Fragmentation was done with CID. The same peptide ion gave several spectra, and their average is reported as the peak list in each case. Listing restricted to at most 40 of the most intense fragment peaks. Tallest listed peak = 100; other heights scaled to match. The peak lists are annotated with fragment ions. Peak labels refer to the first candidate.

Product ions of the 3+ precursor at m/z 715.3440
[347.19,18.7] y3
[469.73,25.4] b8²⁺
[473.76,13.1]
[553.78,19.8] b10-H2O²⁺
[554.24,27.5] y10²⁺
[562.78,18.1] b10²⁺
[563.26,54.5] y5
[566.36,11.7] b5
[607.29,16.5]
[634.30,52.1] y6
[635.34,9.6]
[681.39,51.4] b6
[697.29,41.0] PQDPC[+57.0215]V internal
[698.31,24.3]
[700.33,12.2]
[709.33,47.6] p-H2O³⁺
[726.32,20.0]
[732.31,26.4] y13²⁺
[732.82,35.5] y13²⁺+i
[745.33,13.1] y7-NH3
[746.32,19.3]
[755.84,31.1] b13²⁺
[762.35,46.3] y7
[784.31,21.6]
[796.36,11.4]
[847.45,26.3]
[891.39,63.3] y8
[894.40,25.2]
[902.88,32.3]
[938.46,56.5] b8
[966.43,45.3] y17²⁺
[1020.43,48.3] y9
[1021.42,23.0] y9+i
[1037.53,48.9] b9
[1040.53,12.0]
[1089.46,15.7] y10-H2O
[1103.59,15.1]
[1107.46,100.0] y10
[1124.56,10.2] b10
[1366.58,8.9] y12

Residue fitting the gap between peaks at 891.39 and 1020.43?
Difference 129.04, in line with glutamate (E) (residue mass 129.04).

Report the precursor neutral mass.
Mass (neutral) 2143.010 Da, computed as (m/z − 1.00728) × 3.

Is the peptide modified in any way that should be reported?
Yes. To report: carbamidomethylation on C8.

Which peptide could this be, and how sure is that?
VIKPQDPC[+57.0215]VSEEQASEAEK
Est. probability: 99%
Runners-up: none in contention

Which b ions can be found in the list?
b5, b6, b8, b9, b10 and b13.

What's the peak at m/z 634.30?
m/z 634.30: y6, the last 6 residues (ASEAEK), charge 1+.